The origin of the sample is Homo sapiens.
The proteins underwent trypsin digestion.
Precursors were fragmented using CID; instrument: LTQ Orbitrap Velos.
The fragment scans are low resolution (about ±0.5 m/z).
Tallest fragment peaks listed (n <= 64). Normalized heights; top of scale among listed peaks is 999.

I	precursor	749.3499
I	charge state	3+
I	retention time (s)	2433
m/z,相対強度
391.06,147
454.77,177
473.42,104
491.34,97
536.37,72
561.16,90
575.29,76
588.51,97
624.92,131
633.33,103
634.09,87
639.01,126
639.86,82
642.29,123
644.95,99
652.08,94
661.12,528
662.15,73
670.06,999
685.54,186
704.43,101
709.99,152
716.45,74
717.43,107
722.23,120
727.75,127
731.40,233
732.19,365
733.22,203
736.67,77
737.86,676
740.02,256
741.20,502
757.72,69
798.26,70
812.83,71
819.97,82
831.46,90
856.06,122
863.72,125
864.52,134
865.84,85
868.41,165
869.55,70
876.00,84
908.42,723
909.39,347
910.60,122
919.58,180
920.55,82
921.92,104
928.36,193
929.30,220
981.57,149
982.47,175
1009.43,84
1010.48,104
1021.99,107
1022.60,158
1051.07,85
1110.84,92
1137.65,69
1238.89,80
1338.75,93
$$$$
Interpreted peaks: 391.06 is y3 | 908.42 is y7 | 454.77 is y7^2 | 1009.43 is y8 | 1137.65 is y9 | 633.33 is y10^2 | 868.41 is b7 | 981.57 is b8 | 491.34 is b8^2 | 1338.75 is b11 | 670.06 is b11^2 | 864.52 is b14^2 | 928.36 is b15^2 | 716.45 is y12-18^2 | 661.12 is b11-18^2 | 919.58 is b15-18^2 | 869.55 is b7 iso1 | 909.39 is y7 iso1
Proposed peptides: {"RGYQEYAIQQTPYEQPM(ox)K": 0.90}
PTMs: oxidation on M17
Formula: C99H148N26O32S
Error: -8.7 ppm
Bond coverage: 7 of 17
From protein: Zinc finger protein ZFAT (ZFAT, Q9P243)
Order not shown by the fragments: R1-A7, P12-E14, P16-K18